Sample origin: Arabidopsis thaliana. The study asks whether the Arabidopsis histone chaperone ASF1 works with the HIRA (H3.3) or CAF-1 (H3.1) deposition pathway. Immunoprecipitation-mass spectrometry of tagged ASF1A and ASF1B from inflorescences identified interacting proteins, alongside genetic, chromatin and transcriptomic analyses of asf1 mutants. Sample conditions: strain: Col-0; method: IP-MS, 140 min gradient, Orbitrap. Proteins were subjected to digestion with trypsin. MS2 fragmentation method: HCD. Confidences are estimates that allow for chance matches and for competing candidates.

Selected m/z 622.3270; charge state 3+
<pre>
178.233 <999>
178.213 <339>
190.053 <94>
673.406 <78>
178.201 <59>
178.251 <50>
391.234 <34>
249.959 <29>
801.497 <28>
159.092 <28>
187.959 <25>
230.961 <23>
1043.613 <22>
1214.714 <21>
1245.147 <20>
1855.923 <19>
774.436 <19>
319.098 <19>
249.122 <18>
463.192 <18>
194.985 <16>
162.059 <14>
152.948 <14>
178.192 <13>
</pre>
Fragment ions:
m/z 391.234: y3
m/z 673.406: y6
m/z 801.497: y7
m/z 1043.613: y9
m/z 190.053: b1
m/z 319.098: b2
m/z 162.059: a1
m/z 159.092: W immonium
First choice: (+42.01)-M(+15.99)EFWGIEIKPGKPFK
P(correct): 90%
Chemical formula: C90H133N19O22S; Precursor mass error: -0.1 ppm; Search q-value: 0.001; Observed mass: 1863.959 Da; Order taken from the database: F3-I6, E7-I8, P10-K12, P13-K15